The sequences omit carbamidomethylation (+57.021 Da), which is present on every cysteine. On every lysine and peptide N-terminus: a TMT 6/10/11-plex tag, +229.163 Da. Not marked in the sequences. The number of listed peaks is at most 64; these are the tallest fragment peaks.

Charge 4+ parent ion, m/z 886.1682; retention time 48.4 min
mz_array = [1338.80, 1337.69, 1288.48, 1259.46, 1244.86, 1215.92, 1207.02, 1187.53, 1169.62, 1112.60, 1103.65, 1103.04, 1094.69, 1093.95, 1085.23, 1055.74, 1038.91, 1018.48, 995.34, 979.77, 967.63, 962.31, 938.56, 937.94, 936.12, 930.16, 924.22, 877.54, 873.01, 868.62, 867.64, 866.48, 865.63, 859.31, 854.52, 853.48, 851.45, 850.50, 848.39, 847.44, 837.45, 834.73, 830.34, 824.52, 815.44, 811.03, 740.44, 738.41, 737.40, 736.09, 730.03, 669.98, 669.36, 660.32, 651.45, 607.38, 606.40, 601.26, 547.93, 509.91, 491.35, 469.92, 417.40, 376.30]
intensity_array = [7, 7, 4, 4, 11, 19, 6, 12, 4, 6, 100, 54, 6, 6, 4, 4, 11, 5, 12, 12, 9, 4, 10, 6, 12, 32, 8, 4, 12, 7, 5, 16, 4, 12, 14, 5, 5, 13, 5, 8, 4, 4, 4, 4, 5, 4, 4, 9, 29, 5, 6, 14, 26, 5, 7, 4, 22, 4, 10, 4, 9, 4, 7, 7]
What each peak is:
606.40	y3
737.40	y4
866.48	y5
1169.62	y8
1337.69	y10
669.36	y10²⁺
1215.92	y21²⁺
938.56	b8
1112.60	b10
937.94	b18²⁺
995.34	b19²⁺
1038.91	b20²⁺
1103.04	b21²⁺
1187.53	b23²⁺
1244.86	b24²⁺
651.45	a5
491.35	y2 or b3
607.38	y3 iso1
738.41	y4 iso1
867.64	y5 iso1
Candidates, best first:
  SSSSTTASSSPSTVIHGANSEPADSTEMDDK - confident, 99%
Theoretical neutral mass: 3540.6415 Da | Backbone bonds with an ion: 11 of 30 | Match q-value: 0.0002 | Protein match: MAP kinase-activating death domain protein (MADD, Q8WXG6) | Protein positions: 700-730 | Protein's organism: Homo sapiens | Precursor neutral mass: 3540.644 Da | Order taken from the database: S1-S8, P11-A18, P22-A23, S25-T26, D29-K31

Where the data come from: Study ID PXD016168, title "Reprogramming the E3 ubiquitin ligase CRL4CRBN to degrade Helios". Sample origin: Homo sapiens. Digestion enzyme: trypsin. Acquired on Orbitrap Fusion Lumos with CID. Low-resolution MS/MS; allow 0.5 m/z on fragment masses.